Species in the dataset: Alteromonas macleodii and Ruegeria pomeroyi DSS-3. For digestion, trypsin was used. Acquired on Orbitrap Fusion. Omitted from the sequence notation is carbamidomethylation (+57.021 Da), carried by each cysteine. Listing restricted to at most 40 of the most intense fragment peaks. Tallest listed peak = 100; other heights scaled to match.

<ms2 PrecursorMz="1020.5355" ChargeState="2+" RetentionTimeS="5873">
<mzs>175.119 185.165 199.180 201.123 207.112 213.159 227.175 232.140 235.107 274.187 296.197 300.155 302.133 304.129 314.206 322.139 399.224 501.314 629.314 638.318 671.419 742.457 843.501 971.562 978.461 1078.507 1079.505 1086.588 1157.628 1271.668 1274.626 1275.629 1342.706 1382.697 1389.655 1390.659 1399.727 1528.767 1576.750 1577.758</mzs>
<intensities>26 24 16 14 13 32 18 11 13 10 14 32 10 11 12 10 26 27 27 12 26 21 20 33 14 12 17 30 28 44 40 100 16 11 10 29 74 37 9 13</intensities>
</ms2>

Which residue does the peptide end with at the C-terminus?
Arginine, i.e. R.

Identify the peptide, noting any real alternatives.
* VLADLEGANADQTAGINIVR (prob. 99%)

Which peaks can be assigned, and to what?
y1 (175.119) | a2 (185.165) | b2 (213.159) | y2 (274.187) | internal-LAD (300.155) | b4 (399.224) | y4 (501.314) | y6 (671.419) | y7 (742.457) | y8 (843.501) | y9 (971.562) | y10 (1086.588) | y11 (1157.628) | y12 (1271.668) | y13 (1342.706) | y14-17 (1382.697) | y14 (1399.727) | y15 (1528.767)

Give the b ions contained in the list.
b2 and b4.

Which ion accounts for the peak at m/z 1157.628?
Assignment for m/z 1157.628: y11, i.e. the last 11 residues (ADQTAGINIVR), charge 1+.